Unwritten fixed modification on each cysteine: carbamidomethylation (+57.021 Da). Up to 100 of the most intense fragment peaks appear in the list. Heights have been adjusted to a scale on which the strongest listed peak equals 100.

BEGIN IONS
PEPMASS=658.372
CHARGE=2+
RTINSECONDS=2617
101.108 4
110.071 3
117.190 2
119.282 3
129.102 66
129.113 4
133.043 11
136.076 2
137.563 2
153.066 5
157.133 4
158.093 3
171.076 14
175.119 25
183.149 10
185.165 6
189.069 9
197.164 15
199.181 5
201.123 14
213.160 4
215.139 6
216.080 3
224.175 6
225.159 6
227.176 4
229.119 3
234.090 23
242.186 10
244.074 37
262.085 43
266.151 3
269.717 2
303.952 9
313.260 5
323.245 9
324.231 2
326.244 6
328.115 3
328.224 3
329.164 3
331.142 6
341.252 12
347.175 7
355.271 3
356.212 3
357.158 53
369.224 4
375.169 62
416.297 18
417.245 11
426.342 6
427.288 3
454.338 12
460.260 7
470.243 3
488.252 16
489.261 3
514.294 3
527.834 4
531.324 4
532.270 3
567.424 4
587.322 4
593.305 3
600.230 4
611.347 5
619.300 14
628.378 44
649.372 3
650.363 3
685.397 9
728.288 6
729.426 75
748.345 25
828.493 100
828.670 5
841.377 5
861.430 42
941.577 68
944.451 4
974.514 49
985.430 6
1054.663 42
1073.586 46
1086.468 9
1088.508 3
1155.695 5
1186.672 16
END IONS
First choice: CTLLVTPDLKR 99%
Modified residues: only the fixed ones | Chemical formula: C57H102N16O17S | Calculated mass: 1314.7330 Da | Backbone bonds with an ion: 8 of 10 | Protein match: Myomesin 2 (Myom2, Q14BI5) | Precursor neutral mass: 1314.729 Da
Ion assignments: 101.108 = imm(K), 129.113 = imm(R), 133.043 = a1, 158.093 = y1-NH3, 175.119 = y1, 185.165 = int. LV-CO, 199.181 = int. LL-CO, 201.123 = int. VT, 213.160 = int. LV, 215.139 = int. TL, 227.176 = int. LL, 229.119 = int. DL, 234.090 = a2, 242.186 = int. LK, 244.074 = b2-H2O, 262.085 = b2, 326.244 = int. LLV, 328.224 = int. TLL, 347.175 = a3, 356.212 = y6-H2O 2+, 357.158 = b3-H2O, 375.169 = b3, 416.297 = y3, 427.288 = int. TLLV, 460.260 = a4, 470.243 = b4-H2O, 488.252 = b4, 514.294 = y4-NH3, 527.834 = y9 2+, 531.324 = y4, 587.322 = b5, 611.347 = y5-NH3, 628.378 = y5, 649.372 = parent-H2O 2+, 729.426 = y6, 828.493 = y7, 941.577 = y8, 1054.663 = y9

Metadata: Sample: Mus musculus. The digesting enzyme was trypsin. MS instrument: Q Exactive HF | fragmentation: HCD.